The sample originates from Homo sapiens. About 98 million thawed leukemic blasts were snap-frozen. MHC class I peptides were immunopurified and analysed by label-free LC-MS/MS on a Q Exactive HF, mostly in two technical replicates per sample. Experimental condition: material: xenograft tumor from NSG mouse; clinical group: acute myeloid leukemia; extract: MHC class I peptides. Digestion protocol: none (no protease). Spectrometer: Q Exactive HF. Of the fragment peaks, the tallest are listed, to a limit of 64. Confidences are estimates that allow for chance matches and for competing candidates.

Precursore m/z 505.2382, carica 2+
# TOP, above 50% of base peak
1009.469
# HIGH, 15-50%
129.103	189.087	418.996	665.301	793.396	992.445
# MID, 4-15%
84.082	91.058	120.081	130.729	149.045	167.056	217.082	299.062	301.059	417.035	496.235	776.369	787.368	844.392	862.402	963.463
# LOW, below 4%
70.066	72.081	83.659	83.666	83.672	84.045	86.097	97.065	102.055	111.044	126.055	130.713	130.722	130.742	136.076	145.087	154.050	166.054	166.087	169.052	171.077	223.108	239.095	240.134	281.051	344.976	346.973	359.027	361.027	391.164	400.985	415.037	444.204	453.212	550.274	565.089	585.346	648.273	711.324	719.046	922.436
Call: SEKDRGNGF (0.99)
PTMs: none; Precursor error: -0.6 ppm; Matched intensity: 54%; Bonds covered: 6 of 8; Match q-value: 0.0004; Protein match: RNA polymerase II-associated protein 3 (RPAP3, Q9H6T3); Position in protein: 284-292; Neutral mass: 1008.462 Da; Residues the ladder does not order: R5-N7
Ion assignments:
mz,ion
1009.47,p
793.40,y7
189.09,a2
665.30,y6
84.08,immonium K-NH3
776.37,y7-NH3
787.37,b7
217.08,b2
844.39,b8
496.24,p-H2O^2+
120.08,immonium F
922.44,y8
166.09,y1
550.27,y5
648.27,y6-NH3
223.11,y2
102.06,immonium E
84.05,immonium E-H2O
453.21,y8-NH3^2+